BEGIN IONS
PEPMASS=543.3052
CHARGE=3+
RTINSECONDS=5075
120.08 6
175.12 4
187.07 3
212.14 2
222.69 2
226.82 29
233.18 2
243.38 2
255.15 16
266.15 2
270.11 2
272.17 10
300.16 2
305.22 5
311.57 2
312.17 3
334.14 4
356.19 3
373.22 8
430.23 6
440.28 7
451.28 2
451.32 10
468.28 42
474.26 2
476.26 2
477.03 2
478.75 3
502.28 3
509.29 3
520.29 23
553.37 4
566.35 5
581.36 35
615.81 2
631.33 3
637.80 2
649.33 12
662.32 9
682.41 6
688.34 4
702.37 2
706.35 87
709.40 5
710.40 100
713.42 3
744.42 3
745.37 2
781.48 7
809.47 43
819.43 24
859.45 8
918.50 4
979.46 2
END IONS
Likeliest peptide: (tmtpro)-YIEVIGEFTPR 0.99
Modified residues: a TMTpro tag on the N-terminus
Formula: C70[13C]7H119N15[15N]2O21
Calculated monoisotopic mass: 1626.8942 Da
Intensity explained: 80%
Bonds covered: 10 of 10
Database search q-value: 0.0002
Protein match: NADPH-dependent 7-cyano-7-deazaguanine reductase (queF, Q6MRJ2)
Organism: Bdellovibrio bacteriovorus
Neutral mass: 1626.894 Da
Identified fragments:
b3: 710.40
y6: 706.35
b4: 809.47
b1: 468.28
b2: 581.36
y7: 819.43
y4: 520.29
y2-NH3: 255.15
y5: 649.33
y2: 272.17
y3: 373.22
a4: 781.48
a1: 440.28
imm F: 120.08
a3: 682.41
intact tag: 305.22
a2: 553.37
y8: 918.50
y6-H2O: 688.34
y1: 175.12
internal GEF: 334.14
y3-NH3: 356.19
y4-H2O: 502.28
y5-H2O: 631.33
internal GE: 187.07
internal IGE: 300.16

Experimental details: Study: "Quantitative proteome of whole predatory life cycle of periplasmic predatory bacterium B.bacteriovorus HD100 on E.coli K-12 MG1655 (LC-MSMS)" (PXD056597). The sample was taken from Bdellovibrio bacteriovorus HD100. Experimental condition: strain: HD100 and K-12 MG1655; material: cell pellet; genotype: wild type; medium: Ca/HEPES buffer. Proteins were cut into peptides with trypsin. The measurements were made on Orbitrap Fusion Lumos.